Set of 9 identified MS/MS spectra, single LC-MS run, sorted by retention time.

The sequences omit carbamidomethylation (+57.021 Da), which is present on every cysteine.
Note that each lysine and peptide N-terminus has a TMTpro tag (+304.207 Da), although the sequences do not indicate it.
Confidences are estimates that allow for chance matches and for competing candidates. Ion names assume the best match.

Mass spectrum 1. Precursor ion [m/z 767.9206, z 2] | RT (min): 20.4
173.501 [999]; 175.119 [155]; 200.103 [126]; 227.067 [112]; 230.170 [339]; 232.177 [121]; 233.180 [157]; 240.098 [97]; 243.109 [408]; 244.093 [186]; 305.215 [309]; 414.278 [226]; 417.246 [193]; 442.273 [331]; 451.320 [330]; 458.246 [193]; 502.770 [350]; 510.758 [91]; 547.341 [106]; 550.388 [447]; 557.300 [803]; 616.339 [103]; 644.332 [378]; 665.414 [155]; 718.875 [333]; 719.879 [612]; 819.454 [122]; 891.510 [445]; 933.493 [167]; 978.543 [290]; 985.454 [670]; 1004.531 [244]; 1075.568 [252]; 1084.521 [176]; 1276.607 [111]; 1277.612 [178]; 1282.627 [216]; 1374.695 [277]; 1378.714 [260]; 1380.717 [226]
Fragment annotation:
- y1 +K, 451.320
- y2 +V, 550.388
- y3 +D, 665.414
- y5 +PE, 891.510
- y6 +S, 978.543
- b1 +H, 442.273
- b2 +D, 557.300
- b3 +S, 644.332
- b6 +PED, 985.454
- b7 +V, 1084.521
- y7-H2O, 1075.568
- a1, 414.278
- a3, 616.339
- whole tag, 305.215
Putative IDs: {"HDSPEDVK": "very strong"}
Matched intensity: 44%; Bond coverage: 6 of 7; Protein's organism: Rattus norvegicus

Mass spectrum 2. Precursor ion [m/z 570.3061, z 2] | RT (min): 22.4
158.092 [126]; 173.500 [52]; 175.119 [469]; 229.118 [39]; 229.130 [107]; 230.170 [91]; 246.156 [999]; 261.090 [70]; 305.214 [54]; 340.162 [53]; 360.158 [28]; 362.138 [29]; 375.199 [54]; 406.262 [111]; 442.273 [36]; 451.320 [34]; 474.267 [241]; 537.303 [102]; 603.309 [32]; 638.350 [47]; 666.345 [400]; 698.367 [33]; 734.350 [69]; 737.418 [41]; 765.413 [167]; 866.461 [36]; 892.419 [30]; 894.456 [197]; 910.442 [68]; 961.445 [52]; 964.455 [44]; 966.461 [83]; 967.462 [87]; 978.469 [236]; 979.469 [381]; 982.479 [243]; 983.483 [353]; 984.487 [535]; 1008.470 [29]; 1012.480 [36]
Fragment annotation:
- y1 +R, 175.119
- y2 +A, 246.156
- y3 +E, 375.199
- y4 +V, 474.267
- y5 +E, 603.309
- y6 +M, 734.350
- b1 +T, 406.262
- b2 +M, 537.303
- b3 +E, 666.345
- b4 +V, 765.413
- b5 +E, 894.456
- y1-NH3, 158.092
- y2-NH3, 229.130
- a3, 638.350
- a4, 737.418
- a5, 866.461
- internal EV, 229.118
- internal ME, 261.090
- internal MEV, 360.158
- whole tag, 305.214
Putative IDs: {"TMEVEAR": "very strong"}
Matched intensity: 58%; Bond coverage: 6 of 6

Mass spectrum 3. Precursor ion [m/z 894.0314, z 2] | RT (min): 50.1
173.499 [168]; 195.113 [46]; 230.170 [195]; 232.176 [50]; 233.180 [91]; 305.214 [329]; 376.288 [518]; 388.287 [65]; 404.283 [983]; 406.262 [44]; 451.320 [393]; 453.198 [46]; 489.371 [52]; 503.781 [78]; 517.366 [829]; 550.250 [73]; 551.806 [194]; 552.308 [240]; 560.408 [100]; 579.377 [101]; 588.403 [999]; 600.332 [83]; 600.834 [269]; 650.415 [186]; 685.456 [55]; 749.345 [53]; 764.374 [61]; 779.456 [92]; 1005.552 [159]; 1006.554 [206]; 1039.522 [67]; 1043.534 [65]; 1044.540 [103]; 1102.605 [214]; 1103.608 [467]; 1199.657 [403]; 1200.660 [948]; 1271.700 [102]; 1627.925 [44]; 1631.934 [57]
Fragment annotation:
- y1 +K, 451.320
- y2 +Q, 579.377
- y3 +A, 650.415
- y4 +E, 779.456
- y6 +PE, 1005.552
- y7 +P, 1102.605
- y7²⁺, 551.806
- y8 +P, 1199.657
- y8²⁺, 600.332
- b1 +V, 404.283
- b2 +L, 517.366
- b3 +A, 588.403
- b4 +P, 685.456
- a1, 376.288
- a2, 489.371
- a3, 560.408
- internal PP, 195.113
- internal PPEE, 453.198
- internal PPPEE, 550.250
- whole tag, 305.214
- y7²⁺ iso1, 552.308
Putative IDs: {"VLAPPPEEAQK": "very strong"}
Matched intensity: 66%; Bond coverage: 9 of 10

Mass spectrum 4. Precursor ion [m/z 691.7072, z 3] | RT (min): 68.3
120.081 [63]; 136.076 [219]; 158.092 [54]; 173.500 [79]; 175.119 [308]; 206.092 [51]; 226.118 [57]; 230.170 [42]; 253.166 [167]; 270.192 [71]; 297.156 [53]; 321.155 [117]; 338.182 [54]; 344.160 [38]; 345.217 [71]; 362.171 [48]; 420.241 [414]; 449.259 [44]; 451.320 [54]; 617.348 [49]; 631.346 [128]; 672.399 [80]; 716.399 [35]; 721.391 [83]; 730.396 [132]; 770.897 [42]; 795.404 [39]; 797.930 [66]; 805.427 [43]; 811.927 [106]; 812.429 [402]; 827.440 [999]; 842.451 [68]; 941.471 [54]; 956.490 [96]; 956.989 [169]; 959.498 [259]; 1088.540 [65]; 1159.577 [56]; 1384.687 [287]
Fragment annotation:
- y1 +R, 175.119
- y2 +Y, 338.182
- y6, 812.429
- y7 +E, 941.471
- y8 +F, 1088.540
- y9 +A, 1159.577
- y12 +PGA, 1384.687
- y13²⁺ +R, 770.897
- y14²⁺ +I, 827.440
- b1 +D, 420.241
- b3²⁺ +IR, 345.217
- b9²⁺, 631.346
- b11²⁺ +PT, 730.396
- b12²⁺ +Y, 811.927
- y1-NH3, 158.092
- y2-NH3, 321.155
- y6-NH3, 795.404
- b3-NH3, 672.399
- b6-NH3²⁺, 449.259
- b11-H2O²⁺, 721.391
- internal PGA, 226.118
- internal IR, 270.192
- internal PGAA, 297.156
- internal PTY-H2O, 344.160
- internal PTY, 362.171
- imm. F, 120.081
- imm. Y, 136.076
Putative IDs: {"DIRPGAAFEPTYIYR": "very strong"}
Matched intensity: 78%; Bond coverage: 11 of 14; Protein's organism: Rattus norvegicus

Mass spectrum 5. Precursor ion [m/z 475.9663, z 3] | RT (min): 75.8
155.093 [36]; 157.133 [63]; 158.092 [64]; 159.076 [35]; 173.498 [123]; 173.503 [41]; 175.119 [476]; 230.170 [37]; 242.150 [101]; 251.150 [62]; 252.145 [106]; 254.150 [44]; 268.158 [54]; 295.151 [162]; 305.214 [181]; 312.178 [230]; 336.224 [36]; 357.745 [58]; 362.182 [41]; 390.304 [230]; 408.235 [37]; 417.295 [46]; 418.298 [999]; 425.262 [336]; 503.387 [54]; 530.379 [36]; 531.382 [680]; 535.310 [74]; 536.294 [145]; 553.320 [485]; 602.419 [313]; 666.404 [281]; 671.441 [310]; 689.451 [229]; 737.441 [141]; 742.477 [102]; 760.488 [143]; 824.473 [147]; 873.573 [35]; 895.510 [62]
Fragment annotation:
- y1 +R, 175.119
- y2 +H, 312.178
- y3 +I, 425.262
- y4 +Q, 553.320
- y5 +L, 666.404
- y6 +A, 737.441
- y7 +S, 824.473
- y8 +A, 895.510
- b1 +L, 418.298
- b2 +L, 531.382
- b3 +A, 602.419
- b4 +S, 689.451
- b5 +A, 760.488
- b6 +L, 873.573
- y1-NH3, 158.092
- y2-NH3, 295.151
- y3-NH3, 408.235
- y4-H2O, 535.310
- y4-NH3, 536.294
- b4-H2O, 671.441
- b5-H2O, 742.477
- a1, 390.304
- a2, 503.387
- internal AS, 159.076
- internal LQ, 242.150
- internal IH, 251.150
- whole tag, 305.214
Putative IDs: {"LLASALQIHR": "very strong"}
Matched intensity: 89%; Bond coverage: 9 of 9

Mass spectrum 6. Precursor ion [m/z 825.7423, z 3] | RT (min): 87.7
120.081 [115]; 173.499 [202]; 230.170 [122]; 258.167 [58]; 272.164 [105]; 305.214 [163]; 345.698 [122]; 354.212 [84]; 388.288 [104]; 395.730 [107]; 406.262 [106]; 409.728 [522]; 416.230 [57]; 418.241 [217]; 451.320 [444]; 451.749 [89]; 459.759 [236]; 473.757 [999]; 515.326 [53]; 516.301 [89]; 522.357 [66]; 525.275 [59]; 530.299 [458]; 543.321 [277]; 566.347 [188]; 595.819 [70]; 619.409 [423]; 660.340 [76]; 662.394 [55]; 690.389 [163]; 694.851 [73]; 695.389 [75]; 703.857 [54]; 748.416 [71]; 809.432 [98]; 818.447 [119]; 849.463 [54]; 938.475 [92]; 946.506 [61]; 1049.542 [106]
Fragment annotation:
- y1 +K, 451.320
- y2 +D, 566.347
- y3 +E, 695.389
- y4 +N, 809.432
- y5 +E, 938.475
- b1 +T, 406.262
- b2 +H, 543.321
- b2²⁺, 272.164
- b3 +F, 690.389
- b3²⁺, 345.698
- b4 +Q, 818.447
- b4²⁺, 409.728
- b5 +Q, 946.506
- b5²⁺, 473.757
- b6²⁺ +L, 530.299
- b7²⁺ +M, 595.819
- b8²⁺ +E, 660.340
- b9²⁺ +S, 703.857
- b9-H2O²⁺, 694.851
- a2, 515.326
- a3, 662.394
- imm. F, 120.081
- whole tag, 305.214
Putative IDs: {"THFQQLMESMENEDK": "very strong"}
Matched intensity: 68%; Bond coverage: 14 of 14; Protein's organism: Rattus norvegicus
Probable co-eluting peptide: SLQDTAELLSLENHPAK (3+, m/z 825.46): y2 522.357, y3 619.409, b4 748.416, b5 849.463, b7 1049.542

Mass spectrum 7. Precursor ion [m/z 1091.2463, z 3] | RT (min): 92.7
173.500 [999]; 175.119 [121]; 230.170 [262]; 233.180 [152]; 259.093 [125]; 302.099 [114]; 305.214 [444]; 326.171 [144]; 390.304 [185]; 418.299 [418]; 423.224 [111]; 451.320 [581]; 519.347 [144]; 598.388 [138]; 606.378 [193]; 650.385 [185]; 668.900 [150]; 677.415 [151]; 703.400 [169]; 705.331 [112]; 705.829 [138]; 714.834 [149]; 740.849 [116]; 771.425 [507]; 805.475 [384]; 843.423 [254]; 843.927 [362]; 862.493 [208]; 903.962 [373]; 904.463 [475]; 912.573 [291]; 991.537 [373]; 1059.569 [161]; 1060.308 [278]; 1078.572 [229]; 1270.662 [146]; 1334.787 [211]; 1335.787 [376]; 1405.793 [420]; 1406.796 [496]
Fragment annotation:
- y1 +R, 175.119
- y7, 771.425
- y13, 1405.793
- y13²⁺, 703.400
- b2 +TL, 519.347
- b3 +S, 606.378
- b4 +A, 677.415
- b5 +Q, 805.475
- b6 +G, 862.493
- b7 +E, 991.537
- b8 +S, 1078.572
- internal PDL, 326.171
- internal IPPD, 423.224
- whole tag, 305.214
- y13 iso1, 1406.796
Putative IDs: {"TLSAQGESM[Oxidation]DSALAAIPPDLLVPPAPHPR": "strong"}
Matched intensity: 38%; Bond coverage: 10 of 28; Protein's organism: Rattus norvegicus

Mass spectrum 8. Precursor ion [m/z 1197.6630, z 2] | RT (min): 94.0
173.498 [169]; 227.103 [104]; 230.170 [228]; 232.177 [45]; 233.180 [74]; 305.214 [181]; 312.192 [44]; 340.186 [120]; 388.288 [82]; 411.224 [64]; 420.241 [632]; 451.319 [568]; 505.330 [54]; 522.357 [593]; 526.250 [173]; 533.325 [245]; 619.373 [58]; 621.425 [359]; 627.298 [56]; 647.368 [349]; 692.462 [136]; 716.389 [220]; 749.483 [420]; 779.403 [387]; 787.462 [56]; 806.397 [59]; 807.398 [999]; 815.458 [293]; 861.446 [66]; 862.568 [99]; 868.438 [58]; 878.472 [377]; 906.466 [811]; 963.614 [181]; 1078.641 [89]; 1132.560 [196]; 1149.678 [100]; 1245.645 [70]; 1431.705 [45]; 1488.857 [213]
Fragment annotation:
- y1 +K, 451.319
- y2 +A, 522.357
- y3 +V, 621.425
- y4 +A, 692.462
- y5 +G, 749.483
- y6 +L, 862.568
- y7 +T, 963.614
- y8 +D, 1078.641
- y9 +A, 1149.678
- y12 +PEI, 1488.857
- b1 +D, 420.241
- b2 +L, 533.325
- b3 +N, 647.368
- b4 +C, 807.398
- b5 +V, 906.466
- b7 +PE, 1132.560
- b8 +I, 1245.645
- b10 +AD, 1431.705
- a2, 505.330
- a3, 619.373
- a4, 779.403
- a5, 878.472
- internal PE, 227.103
- internal PEI, 340.186
- internal PEIA, 411.224
- internal PEIAD, 526.250
- internal PEIADT, 627.298
- whole tag, 305.214
Putative IDs: {"DLNCVPEIADTLGAVAK": "very strong"}
Matched intensity: 85%; Bond coverage: 15 of 16

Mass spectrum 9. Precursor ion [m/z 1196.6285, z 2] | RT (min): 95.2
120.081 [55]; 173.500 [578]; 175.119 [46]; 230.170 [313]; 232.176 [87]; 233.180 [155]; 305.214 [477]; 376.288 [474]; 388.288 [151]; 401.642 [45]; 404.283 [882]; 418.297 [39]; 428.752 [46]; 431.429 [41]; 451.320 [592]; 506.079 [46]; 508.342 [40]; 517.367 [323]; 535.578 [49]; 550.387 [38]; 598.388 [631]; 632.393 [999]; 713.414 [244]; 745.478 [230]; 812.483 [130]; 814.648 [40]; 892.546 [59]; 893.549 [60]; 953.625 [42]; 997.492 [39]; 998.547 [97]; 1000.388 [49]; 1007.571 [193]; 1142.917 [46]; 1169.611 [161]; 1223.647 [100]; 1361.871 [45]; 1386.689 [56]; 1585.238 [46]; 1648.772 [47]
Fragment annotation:
- y1 +K, 451.320
- y2 +F, 598.388
- y3 +D, 713.414
- y4 +V, 812.483
- y6 +GE, 998.547
- y8 +GN, 1169.611
- b1 +V, 404.283
- b2 +I, 517.367
- b3 +D, 632.393
- b4 +I, 745.478
- b5 +F, 892.546
- b6 +D, 1007.571
- b8 +TD, 1223.647
- a1, 376.288
- imm. F, 120.081
- whole tag, 305.214
- b5 iso1, 893.549
Putative IDs: {"VIDIFDTDGNGEVDFK": "very strong"}
Matched intensity: 73%; Bond coverage: 12 of 15; Protein's organism: Rattus norvegicus

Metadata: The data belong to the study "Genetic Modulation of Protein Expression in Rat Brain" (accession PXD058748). Source organism: Rattus norvegicus. Recorded for this sample: material: whole brain. The proteins had been digested by trypsin. Measured on Orbitrap Fusion (HCD).